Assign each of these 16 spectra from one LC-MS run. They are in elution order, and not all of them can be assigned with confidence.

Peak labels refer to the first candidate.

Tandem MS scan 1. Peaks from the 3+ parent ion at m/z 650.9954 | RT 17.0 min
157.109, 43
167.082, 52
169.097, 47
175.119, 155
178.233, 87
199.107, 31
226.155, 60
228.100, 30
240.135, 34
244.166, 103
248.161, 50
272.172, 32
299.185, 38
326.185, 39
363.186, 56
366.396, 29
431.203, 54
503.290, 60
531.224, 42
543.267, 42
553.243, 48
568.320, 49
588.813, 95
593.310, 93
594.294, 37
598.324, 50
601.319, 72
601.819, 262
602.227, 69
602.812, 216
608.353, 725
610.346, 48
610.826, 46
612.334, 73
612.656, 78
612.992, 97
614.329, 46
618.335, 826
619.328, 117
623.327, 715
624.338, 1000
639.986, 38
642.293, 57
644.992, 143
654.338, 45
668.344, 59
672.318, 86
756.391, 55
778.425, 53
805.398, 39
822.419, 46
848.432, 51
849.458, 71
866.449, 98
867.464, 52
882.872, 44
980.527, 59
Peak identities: 157.109 -> y1-H2O, 169.097 -> AP internal, 175.119 -> y1, 199.107 -> PT internal, 240.135 -> AAP internal, 299.185 -> b3, 326.185 -> y3-NH3, 543.267 -> y10 2+, 588.813 -> b13 2+, 593.310 -> b7-H2O, 594.294 -> b7-NH3, 608.353 -> y6, 618.335 -> precursor-H3PO4 3+, 623.327 -> b14-H3PO4 2+, 644.992 -> precursor-H2O 3+, 668.344 -> b8, 672.318 -> b14 2+, 848.432 -> b10-H2O, 866.449 -> b10
Best hit: RAAPGTGGPTPGRS(+79.97)PPAPAR, 90%

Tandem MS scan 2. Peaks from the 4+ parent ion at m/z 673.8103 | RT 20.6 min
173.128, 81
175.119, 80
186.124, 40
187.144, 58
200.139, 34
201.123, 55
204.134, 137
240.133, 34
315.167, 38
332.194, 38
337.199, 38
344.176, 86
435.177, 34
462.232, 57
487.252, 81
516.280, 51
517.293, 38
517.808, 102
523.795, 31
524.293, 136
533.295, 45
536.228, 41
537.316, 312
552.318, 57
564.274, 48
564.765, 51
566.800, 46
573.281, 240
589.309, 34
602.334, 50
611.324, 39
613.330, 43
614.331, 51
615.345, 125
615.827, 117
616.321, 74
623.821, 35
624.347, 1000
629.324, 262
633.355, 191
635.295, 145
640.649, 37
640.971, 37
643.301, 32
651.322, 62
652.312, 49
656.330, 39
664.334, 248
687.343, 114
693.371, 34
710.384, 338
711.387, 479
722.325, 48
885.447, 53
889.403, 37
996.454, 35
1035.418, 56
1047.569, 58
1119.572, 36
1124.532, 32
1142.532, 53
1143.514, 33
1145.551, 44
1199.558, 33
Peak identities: 175.119 -> y1, 200.139 -> b2, 344.176 -> y6 2+, 462.232 -> y4, 687.343 -> y6, 885.447 -> y8, 1035.418 -> y9-NH3, 1124.532 -> b11-H2O, 1142.532 -> b11
Best hit: AKPAAQSEEETATSPAAS(+79.97)PTPQSAER, 35% / AKPAAQSEEETATS(+79.97)PAASPTPQSAER, 20%
The peaks do not settle the modification site.

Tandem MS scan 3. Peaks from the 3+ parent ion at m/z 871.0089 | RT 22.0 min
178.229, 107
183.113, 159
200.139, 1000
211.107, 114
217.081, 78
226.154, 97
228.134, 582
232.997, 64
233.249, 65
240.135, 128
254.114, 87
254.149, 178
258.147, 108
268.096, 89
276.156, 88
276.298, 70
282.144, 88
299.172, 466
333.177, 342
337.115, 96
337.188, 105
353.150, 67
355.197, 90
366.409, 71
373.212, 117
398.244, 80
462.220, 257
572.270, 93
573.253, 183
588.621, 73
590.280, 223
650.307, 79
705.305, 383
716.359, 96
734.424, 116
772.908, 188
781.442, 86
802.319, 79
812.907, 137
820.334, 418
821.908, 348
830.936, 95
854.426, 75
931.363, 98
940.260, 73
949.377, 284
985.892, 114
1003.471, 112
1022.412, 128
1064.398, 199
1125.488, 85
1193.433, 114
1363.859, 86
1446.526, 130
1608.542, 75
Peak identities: 200.139 -> a2, 211.107 -> b2-NH3, 217.081 -> SE internal, 226.154 -> KP internal, 228.134 -> b2, 254.149 -> b5-NH3 2+, 258.147 -> y2-H2O, 276.156 -> y2, 282.144 -> b3-NH3, 299.172 -> b3, 333.177 -> y3, 462.220 -> y4, 572.270 -> y5-H2O, 573.253 -> y5-NH3, 590.280 -> y5, 705.305 -> y6, 802.319 -> y7-H2O, 820.334 -> y7, 931.363 -> y8-H2O, 949.377 -> y8, 1064.398 -> y9
Best hit: NLAKPGVT(+79.97)S(+79.97)TSDSEDEDDQEGEK, 15% / NLAKPGVT(+79.97)STS(+79.97)DSEDEDDQEGEK, 15% / NLAKPGVTS(+79.97)TS(+79.97)DSEDEDDQEGEK, 15% / NLAKPGVT(+79.97)STSDS(+79.97)EDEDDQEGEK, 10%
The peaks do not settle the modification site.

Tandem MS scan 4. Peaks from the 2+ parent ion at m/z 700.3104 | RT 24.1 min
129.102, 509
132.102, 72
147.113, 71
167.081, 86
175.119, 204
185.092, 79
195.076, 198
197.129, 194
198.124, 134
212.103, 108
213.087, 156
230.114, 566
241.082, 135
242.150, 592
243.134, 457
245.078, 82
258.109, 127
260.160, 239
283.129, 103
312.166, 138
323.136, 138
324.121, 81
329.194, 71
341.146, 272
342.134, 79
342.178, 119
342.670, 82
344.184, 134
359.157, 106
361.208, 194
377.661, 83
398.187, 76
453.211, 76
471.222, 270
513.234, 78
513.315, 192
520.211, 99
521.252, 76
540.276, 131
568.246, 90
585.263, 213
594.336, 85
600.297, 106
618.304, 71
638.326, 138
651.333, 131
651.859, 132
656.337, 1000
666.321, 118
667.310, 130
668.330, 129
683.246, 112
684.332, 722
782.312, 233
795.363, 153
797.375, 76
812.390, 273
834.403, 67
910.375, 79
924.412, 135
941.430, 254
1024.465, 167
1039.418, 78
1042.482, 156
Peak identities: 132.102 -> y1, 242.150 -> y2-H2O, 243.134 -> y2-NH3, 260.160 -> y2, 341.146 -> QET-H2O internal, 342.178 -> b4-H3PO4, 342.670 -> b7-H3PO4 2+, 344.184 -> y3-NH3, 359.157 -> QET internal, 361.208 -> y3, 471.222 -> b5-H3PO4, 520.211 -> b9 2+, 585.263 -> b6-H3PO4, 600.297 -> y5-H2O, 618.304 -> y5, 651.333 -> precursor-H3PO4 2+, 683.246 -> b6, 684.332 -> b7-H3PO4, 782.312 -> b7, 812.390 -> b8-H3PO4, 910.375 -> b8, 941.430 -> b9-H3PO4, 1039.418 -> b9, 1042.482 -> b10-H3PO4
Best hit: SGS(+79.97)KENVQETQI, 65% / S(+79.97)GSKENVQETQI, 35%
The peaks do not settle the modification site.

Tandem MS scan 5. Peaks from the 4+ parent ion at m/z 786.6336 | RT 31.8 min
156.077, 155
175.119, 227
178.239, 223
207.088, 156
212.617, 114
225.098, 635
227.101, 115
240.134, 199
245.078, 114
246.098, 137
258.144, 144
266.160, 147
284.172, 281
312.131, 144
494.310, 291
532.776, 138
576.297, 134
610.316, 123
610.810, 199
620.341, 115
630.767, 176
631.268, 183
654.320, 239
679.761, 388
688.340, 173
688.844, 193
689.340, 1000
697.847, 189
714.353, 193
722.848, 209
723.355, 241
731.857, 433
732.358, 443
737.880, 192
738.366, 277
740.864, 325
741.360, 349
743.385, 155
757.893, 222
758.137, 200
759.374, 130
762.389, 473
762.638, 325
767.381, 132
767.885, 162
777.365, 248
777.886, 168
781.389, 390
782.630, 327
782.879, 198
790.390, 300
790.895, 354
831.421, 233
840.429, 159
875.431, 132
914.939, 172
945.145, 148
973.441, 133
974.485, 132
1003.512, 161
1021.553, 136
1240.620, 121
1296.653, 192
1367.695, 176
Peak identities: 207.088 -> b2-H2O, 225.098 -> b2, 240.134 -> VAS-H2O internal, 258.144 -> VAS internal, 266.160 -> y2-H2O, 284.172 -> y2, 312.131 -> b3, 494.310 -> y4, 610.316 -> b13 2+, 620.341 -> y6-H3PO4, 688.340 -> b15-H2O 2+, 688.844 -> b15-NH3 2+, 731.857 -> b16-H2O 2+, 732.358 -> b16-NH3 2+, 740.864 -> b16 2+, 741.360 -> b16 2+ isotope, 781.389 -> b17-H2O 2+, 782.879 -> y15 2+, 790.390 -> b17 2+, 790.895 -> b17 2+ isotope, 831.421 -> b18-NH3 2+, 1021.553 -> y10-H3PO4, 1296.653 -> y13-H3PO4, 1367.695 -> y14-H3PO4
Best hit: HSSPVGRPSVGSASSSVVASTSGSKEGS(+79.97)PLHK, 80%

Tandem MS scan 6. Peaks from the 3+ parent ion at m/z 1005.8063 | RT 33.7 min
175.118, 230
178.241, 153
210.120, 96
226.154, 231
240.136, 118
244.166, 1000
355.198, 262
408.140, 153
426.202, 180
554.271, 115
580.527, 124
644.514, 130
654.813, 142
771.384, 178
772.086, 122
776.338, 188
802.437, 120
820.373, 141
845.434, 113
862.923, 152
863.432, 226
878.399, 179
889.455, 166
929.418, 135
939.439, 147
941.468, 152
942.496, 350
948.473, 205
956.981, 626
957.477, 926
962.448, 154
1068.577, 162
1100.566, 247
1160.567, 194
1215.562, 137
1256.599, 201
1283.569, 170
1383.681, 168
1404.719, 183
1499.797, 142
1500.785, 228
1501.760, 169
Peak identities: 226.154 -> y2-H2O, 240.136 -> PAA internal, 244.166 -> y2, 355.198 -> y3-H2O, 802.437 -> y7, 878.399 -> b10-H3PO4, 889.455 -> y8, 957.477 -> b20-H3PO4 2+, 1283.569 -> y24 2+, 1499.797 -> y14
Best hit: TPGPPSSQGS(+79.97)PVDTQPAAQKDSSQTLEPK, 35% / T(+79.97)PGPPSSQGSPVDTQPAAQKDSSQTLEPK, 20% / TPGPPSSQGSPVDT(+79.97)QPAAQKDSSQTLEPK, 15% / TPGPPSS(+79.97)QGSPVDTQPAAQKDSSQTLEPK, 5%
The peaks do not settle the modification site.

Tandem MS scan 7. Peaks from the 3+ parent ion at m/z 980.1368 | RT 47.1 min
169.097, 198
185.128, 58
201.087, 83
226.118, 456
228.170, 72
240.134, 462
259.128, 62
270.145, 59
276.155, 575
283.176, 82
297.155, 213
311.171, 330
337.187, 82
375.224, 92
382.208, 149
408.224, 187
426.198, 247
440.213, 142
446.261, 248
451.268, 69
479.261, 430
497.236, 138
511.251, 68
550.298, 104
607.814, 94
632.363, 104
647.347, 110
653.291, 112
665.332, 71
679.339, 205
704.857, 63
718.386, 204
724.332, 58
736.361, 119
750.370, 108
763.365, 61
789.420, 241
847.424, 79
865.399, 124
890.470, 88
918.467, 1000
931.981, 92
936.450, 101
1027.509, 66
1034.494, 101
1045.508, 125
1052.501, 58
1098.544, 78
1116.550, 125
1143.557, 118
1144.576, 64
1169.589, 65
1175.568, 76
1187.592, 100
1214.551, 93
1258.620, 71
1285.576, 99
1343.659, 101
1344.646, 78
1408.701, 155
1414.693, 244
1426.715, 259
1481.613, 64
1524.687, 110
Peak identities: 169.097 -> b2, 201.087 -> AE internal, 226.118 -> PQ internal, 228.170 -> VK internal, 240.134 -> b3, 259.128 -> y2-NH3, 276.155 -> y2, 297.155 -> PQA internal, 311.171 -> APAA internal, 337.187 -> b4, 375.224 -> y3, 382.208 -> PAAAA internal, 408.224 -> b5, 426.198 -> AEPQ internal, 440.213 -> PAAAE internal, 446.261 -> y4, 451.268 -> a6, 479.261 -> b6, 497.236 -> PQAEA internal, 632.363 -> y6, 647.347 -> b8, 665.332 -> y14-H3PO4 2+, 718.386 -> b9, 789.420 -> b10, 890.470 -> a11, 918.467 -> b11, 1045.508 -> y10-H3PO4, 1116.550 -> y11-H3PO4, 1187.592 -> y12-H3PO4, 1258.620 -> y13-H3PO4, 1285.576 -> y12, 1343.659 -> b15, 1414.693 -> b16, 1426.715 -> y15-H3PO4, 1524.687 -> y15
Best hit: APAPAAPAAAEPQAEAPAAAASS(+79.97)EQSVAVKE, 50% / APAPAAPAAAEPQAEAPAAAAS(+79.97)SEQSVAVKE, 45%
The peaks do not settle the modification site.

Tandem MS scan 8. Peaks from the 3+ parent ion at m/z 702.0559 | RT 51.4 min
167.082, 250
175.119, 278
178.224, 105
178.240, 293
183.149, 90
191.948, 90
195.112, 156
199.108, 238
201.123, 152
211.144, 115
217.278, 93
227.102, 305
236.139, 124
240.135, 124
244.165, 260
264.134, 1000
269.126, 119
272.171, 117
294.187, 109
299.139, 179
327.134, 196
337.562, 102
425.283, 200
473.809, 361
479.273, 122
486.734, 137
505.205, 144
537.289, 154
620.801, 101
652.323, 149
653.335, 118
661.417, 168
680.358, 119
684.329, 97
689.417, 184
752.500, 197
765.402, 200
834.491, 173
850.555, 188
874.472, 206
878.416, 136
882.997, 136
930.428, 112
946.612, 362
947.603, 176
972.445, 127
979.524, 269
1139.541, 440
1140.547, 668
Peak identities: 183.149 -> a2, 211.144 -> b2, 244.165 -> y2, 425.283 -> y8 2+, 473.809 -> y9 2+, 752.500 -> y7, 874.472 -> y16-NH3 2+, 882.997 -> y16 2+, 946.612 -> y9, 979.524 -> b18 2+, 1140.547 -> b10-H2O
Best hit: IPEPSS(+79.97)PIKEPPPVLAKPK, 75% / IPEPS(+79.97)SPIKEPPPVLAKPK, 15%
The peaks do not settle the modification site.

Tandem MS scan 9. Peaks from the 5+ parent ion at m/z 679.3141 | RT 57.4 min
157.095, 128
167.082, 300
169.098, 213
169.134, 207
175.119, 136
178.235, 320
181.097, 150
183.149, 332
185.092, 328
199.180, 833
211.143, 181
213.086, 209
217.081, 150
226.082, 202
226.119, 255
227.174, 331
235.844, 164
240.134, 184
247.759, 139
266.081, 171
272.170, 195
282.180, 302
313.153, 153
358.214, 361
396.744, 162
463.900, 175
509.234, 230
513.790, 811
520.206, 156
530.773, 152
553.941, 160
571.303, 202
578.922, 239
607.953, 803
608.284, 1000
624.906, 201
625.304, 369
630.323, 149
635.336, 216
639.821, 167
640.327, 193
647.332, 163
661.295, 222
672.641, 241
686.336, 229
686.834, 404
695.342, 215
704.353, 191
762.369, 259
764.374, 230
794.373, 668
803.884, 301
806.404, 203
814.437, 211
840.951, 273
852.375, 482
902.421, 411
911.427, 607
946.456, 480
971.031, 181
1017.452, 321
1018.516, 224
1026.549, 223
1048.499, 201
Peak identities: 175.119 -> y1, 272.170 -> y2, 282.180 -> PLA internal, 358.214 -> y6 2+, 513.790 -> y9 2+, 571.303 -> y10 2+, 607.953 -> y16 3+, 608.284 -> y16 3+ isotope, 639.821 -> y11 2+, 640.327 -> y11 2+ isotope, 695.342 -> y12-H2O 2+, 704.353 -> y12 2+, 852.375 -> b8-H3PO4, 902.421 -> y16-H2O 2+, 911.427 -> y16 2+, 1017.452 -> y18 2+, 1026.549 -> y9
Best hit: SSS(+79.97)PTSHWKPLAPDPSDDEHDPVDSISRPR, 40% / S(+79.97)SSPTSHWKPLAPDPSDDEHDPVDSISRPR, 15% / SS(+79.97)SPTSHWKPLAPDPSDDEHDPVDSISRPR, 15% / SSSPTS(+79.97)HWKPLAPDPSDDEHDPVDSISRPR, 10%
The peaks do not settle the modification site.

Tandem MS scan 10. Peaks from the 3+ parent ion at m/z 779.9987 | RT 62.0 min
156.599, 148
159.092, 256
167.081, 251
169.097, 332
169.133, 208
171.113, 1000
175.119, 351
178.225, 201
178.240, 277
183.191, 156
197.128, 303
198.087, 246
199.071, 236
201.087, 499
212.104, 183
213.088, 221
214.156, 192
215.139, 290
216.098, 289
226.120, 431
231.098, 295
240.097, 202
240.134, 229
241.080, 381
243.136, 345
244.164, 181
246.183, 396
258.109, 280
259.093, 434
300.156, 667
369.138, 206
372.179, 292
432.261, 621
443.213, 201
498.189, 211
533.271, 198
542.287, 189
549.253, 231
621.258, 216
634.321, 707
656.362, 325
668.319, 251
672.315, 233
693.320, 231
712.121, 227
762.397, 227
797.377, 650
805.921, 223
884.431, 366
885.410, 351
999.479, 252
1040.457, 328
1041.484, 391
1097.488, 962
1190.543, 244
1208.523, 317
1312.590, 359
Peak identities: 159.092 -> W immonium, 171.113 -> b2, 246.183 -> y2, 300.156 -> b3, 372.179 -> ELE internal, 432.261 -> y3, 443.213 -> AELE internal, 542.287 -> b5, 549.253 -> y10-H3PO4 2+, 634.321 -> y5, 797.377 -> y6, 884.431 -> y7, 1040.457 -> y9-H3PO4, 1097.488 -> y10-H3PO4, 1312.590 -> y12-H3PO4
Best hit: VAELEEEQSQGS(+79.97)SSYSDWVK, 75% / VAELEEEQSQGSS(+79.97)SYSDWVK, 20%
The peaks do not settle the modification site.

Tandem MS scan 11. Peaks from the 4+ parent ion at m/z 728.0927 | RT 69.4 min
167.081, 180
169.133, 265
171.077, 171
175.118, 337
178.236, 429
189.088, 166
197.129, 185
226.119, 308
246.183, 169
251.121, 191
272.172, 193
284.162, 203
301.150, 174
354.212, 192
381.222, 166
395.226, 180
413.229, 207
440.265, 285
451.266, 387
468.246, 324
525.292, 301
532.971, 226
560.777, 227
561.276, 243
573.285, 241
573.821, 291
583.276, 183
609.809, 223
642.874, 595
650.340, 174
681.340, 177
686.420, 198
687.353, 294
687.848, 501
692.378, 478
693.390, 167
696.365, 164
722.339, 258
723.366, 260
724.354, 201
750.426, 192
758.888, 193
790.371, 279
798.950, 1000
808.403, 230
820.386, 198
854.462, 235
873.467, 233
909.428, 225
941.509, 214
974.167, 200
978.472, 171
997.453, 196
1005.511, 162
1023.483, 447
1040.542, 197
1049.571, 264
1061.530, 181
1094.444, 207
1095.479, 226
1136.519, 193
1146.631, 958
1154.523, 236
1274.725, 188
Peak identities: 171.077 -> b2-H2O, 189.088 -> b2, 284.162 -> b3-H2O, 468.246 -> y4, 560.777 -> b10 2+, 561.276 -> b10 2+ isotope, 583.276 -> y5, 687.353 -> b13 2+, 696.365 -> y6, 909.428 -> y9-H3PO4, 1023.483 -> b9, 1094.444 -> y10, 1154.523 -> y12-H3PO4
Best hit: TSLPQHVMEPPVGAAAAGTSGS(+79.97)SLDSFSK, 50% / TSLPQHVMEPPVGAAAAGTSGSS(+79.97)LDSFSK, 25% / TSLPQHVMEPPVGAAAAGTS(+79.97)GSSLDSFSK, 10%
The peaks do not settle the modification site.

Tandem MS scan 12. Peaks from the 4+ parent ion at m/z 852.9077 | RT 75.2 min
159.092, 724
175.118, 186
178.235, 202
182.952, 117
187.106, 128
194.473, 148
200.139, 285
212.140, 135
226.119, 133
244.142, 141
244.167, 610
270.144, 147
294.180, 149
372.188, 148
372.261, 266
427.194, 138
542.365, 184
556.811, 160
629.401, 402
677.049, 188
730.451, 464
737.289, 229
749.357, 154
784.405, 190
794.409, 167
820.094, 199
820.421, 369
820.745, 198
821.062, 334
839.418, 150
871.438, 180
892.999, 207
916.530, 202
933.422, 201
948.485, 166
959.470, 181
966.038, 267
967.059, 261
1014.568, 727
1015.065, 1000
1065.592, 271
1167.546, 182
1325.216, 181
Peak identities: 159.092 -> W immonium, 244.167 -> y2, 294.180 -> PPV internal, 372.188 -> b4-H3PO4, 372.261 -> y3, 542.365 -> y5, 629.401 -> y6, 730.451 -> y7, 737.289 -> b7-H3PO4, 916.530 -> y8, 966.038 -> y17 2+, 1014.568 -> y18 2+, 1015.065 -> y18 2+ isotope
Best hit: SKSS(+79.97)PTS(+79.97)PTSC(+57.02)TPPPRPPVLEEWTSVAKPK, 40% / S(+79.97)KSSPTS(+79.97)PTSC(+57.02)TPPPRPPVLEEWTSVAKPK, 15% / SKS(+79.97)SPTS(+79.97)PTSC(+57.02)TPPPRPPVLEEWTSVAKPK, 10% / SKSS(+79.97)PT(+79.97)SPTSC(+57.02)TPPPRPPVLEEWTSVAKPK, 5%
The peaks do not settle the modification site.

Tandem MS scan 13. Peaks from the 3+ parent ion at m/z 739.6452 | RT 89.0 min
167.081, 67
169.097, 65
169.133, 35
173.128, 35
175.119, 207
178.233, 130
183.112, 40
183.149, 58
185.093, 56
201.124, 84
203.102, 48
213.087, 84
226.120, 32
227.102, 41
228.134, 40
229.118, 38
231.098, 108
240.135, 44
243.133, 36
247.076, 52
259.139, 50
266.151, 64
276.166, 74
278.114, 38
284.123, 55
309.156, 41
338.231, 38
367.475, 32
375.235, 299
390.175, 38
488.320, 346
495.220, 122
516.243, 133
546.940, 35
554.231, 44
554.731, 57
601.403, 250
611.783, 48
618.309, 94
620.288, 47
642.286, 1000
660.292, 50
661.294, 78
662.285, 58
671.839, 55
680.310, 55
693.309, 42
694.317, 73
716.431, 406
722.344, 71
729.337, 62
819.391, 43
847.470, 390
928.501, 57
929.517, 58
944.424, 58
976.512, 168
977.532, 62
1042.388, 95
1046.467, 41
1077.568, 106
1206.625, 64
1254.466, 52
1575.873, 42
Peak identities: 173.128 -> SL-CO internal, 175.119 -> y1, 183.112 -> SL-H2O internal, 201.124 -> SL internal, 203.102 -> ET-CO internal, 213.087 -> ET-H2O internal, 228.134 -> LN internal, 229.118 -> DL internal, 231.098 -> ET internal, 247.076 -> MD internal, 259.139 -> y2-NH3, 276.166 -> y2, 284.123 -> PGE internal, 375.235 -> y3, 488.320 -> y4, 495.220 -> b5-H3PO4, 601.403 -> y5, 671.839 -> y12-H2O 2+, 716.431 -> y6, 847.470 -> y7, 976.512 -> y8, 1042.388 -> b10-H3PO4, 1077.568 -> y9
Best hit: (-17.03)-QSLNS(+79.97)PS(+79.97)PGETEMDLLVTR, 80% / (-17.03)-QS(+79.97)LNSPS(+79.97)PGETEMDLLVTR, 20%
The peaks do not settle the modification site.

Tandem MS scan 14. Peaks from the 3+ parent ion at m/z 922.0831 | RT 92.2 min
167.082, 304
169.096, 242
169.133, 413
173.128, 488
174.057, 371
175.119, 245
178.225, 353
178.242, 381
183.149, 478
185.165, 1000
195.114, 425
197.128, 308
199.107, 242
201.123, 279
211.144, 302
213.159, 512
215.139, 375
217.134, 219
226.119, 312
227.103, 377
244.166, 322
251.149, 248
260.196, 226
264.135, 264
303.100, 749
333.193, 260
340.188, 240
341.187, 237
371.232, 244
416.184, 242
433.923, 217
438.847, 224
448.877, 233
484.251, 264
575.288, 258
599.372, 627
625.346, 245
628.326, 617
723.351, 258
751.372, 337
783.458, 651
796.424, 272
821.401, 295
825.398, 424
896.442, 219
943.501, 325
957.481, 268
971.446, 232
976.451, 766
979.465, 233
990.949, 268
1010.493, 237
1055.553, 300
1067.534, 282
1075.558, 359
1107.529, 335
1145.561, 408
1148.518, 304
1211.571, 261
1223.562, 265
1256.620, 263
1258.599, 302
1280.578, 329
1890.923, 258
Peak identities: 174.057 -> b1, 260.196 -> y2, 303.100 -> b2, 340.188 -> PLE internal, 371.232 -> y3-H2O, 416.184 -> b3, 599.372 -> y5, 783.458 -> y7, 825.398 -> b7-H3PO4
Best hit: (+42.01)-MELSPRS(+79.97)PPEMLESDC(+57.02)PSPLELK, 55% / (+42.01)-MELS(+79.97)PRSPPEMLESDC(+57.02)PSPLELK, 35%
The peaks do not settle the modification site.

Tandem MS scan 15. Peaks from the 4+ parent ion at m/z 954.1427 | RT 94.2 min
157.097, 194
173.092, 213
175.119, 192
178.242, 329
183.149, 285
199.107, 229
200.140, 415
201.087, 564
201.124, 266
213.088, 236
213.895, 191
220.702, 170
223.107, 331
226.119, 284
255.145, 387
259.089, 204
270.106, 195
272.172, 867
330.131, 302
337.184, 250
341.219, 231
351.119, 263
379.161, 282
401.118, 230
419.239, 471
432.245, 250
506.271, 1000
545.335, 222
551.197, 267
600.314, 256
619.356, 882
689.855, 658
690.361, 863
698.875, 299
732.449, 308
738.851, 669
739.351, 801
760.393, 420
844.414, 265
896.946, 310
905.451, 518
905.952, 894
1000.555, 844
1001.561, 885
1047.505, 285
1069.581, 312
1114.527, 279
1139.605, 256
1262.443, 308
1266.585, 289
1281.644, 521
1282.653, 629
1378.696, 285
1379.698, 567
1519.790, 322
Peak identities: 173.092 -> a2, 175.119 -> y1, 201.087 -> b2, 255.145 -> y2-NH3, 272.172 -> y2, 330.131 -> b3, 341.219 -> NLL internal, 419.239 -> y3, 506.271 -> y4, 619.356 -> y5, 689.855 -> y13-H3PO4 2+, 690.361 -> y13-H3PO4 2+ isotope, 732.449 -> y6, 738.851 -> y13 2+, 739.351 -> y13 2+ isotope, 1000.555 -> y9, 1001.561 -> y9 isotope, 1069.581 -> y10-H3PO4, 1262.443 -> b11, 1281.644 -> y12-H3PO4, 1282.653 -> y12-H3PO4 isotope, 1378.696 -> y13-H3PO4
Best hit: AEEEEC(+57.02)ENDGVGGSLLC(+57.02)S(+79.97)YGTPPDS(+79.97)PGNLLSFPR, 30% / AEEEEC(+57.02)ENDGVGGS(+79.97)LLC(+57.02)SYGTPPDS(+79.97)PGNLLSFPR, 30% / AEEEEC(+57.02)ENDGVGGSLLC(+57.02)SYGT(+79.97)PPDS(+79.97)PGNLLSFPR, 15% / AEEEEC(+57.02)ENDGVGGSLLC(+57.02)SY(+79.97)GTPPDS(+79.97)PGNLLSFPR, 15%
The peaks do not settle the modification site.

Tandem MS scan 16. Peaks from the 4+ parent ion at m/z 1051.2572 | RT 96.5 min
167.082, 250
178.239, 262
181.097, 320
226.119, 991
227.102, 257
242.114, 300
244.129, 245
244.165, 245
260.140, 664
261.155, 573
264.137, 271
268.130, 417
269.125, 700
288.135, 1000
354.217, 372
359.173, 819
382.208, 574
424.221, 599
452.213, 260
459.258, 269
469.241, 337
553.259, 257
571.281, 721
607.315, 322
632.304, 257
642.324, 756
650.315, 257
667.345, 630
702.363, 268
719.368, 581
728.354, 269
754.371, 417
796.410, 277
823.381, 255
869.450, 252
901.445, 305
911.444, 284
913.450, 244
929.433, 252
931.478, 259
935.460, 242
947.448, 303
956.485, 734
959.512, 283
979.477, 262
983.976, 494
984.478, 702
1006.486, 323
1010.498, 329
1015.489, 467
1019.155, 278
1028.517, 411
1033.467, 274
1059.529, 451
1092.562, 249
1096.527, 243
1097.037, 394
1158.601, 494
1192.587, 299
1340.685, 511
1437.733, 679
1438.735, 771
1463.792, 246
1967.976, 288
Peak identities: 242.114 -> SPG internal, 244.129 -> y2-NH3, 260.140 -> a2, 261.155 -> y2, 269.125 -> PGN internal, 288.135 -> b2, 359.173 -> b3, 382.208 -> PGNL internal, 424.221 -> y3, 452.213 -> PQPE internal, 571.281 -> y4, 632.304 -> b6, 642.324 -> y5, 719.368 -> y13 2+, 869.450 -> y7, 929.433 -> b9-H2O, 935.460 -> y17-H3PO4 2+, 947.448 -> b9, 956.485 -> y8, 979.477 -> y37 4+, 983.976 -> y18-H3PO4 2+, 984.478 -> y18-H3PO4 2+ isotope, 1028.517 -> b10-H2O, 1096.527 -> y20-H3PO4 2+, 1097.037 -> y20-H3PO4 2+ isotope, 1340.685 -> y12, 1437.733 -> y13, 1438.735 -> y13 isotope
Best hit: TWAVSSVDTVLSPTSPGNLPQPESFS(+79.97)PPSSISNIAFYNK, 45% / TWAVSSVDTVLSPTSPGNLPQPES(+79.97)FSPPSSISNIAFYNK, 35% / TWAVSSVDTVLS(+79.97)PTSPGNLPQPESFSPPSSISNIAFYNK, 5%
The peaks do not settle the modification site.

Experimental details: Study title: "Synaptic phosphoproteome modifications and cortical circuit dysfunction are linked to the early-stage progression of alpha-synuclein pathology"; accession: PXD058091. The biological source of the sample is Mus musculus. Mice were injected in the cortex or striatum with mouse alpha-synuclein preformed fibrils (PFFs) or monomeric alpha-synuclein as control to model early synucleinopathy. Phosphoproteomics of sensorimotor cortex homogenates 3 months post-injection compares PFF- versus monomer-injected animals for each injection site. Experimental condition: strain: C57; material: sensorimotor cortex homogenate; treatment: monomeric alpha-synuclein (control); time: 3 months post-injection; extract: phosphopeptide enrichment (PolyMAC). Digestion enzyme: trypsin. Instrument: Orbitrap Fusion Lumos, HCD.